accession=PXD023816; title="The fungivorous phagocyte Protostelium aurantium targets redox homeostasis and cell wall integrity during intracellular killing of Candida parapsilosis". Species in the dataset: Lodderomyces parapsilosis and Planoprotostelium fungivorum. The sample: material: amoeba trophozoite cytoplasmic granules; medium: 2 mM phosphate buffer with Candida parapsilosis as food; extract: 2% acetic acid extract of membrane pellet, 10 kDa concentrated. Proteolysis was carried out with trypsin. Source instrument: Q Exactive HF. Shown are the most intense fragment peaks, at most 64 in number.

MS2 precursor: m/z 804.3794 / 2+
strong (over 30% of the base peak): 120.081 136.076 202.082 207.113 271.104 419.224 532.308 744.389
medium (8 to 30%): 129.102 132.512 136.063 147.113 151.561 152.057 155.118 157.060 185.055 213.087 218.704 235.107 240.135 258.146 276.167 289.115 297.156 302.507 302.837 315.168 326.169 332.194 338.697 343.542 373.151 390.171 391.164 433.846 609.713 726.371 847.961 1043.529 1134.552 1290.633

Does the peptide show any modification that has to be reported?
None.

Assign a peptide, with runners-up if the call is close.
SNSFEGEIPDISGQK
Match confidence: very strong, 99%

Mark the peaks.
120.08 = imm(F), 129.10 = y_1-H2O, 147.11 = y_1, 185.06 = b_2-NH3, 202.08 = b_2, 207.11 = internal SF-CO, 213.09 = internal PD, 235.11 = internal SF, 258.15 = y_2-NH3, 271.10 = b_3-H2O, 289.12 = b_3, 315.17 = y_3-NH3, 326.17 = internal IPD, 332.19 = y_3, 419.22 = y_4, 532.31 = y_5, 726.37 = y_7-H2O, 744.39 = y_7, 1043.53 = y_10

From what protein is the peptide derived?
Protein kinase domain-containing protein (PROFUN_02197, A0A2P6NZC9, Planoprotostelium fungivorum), residues 665 to 679.

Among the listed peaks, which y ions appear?
y1, y3, y4, y5, y7 and y10.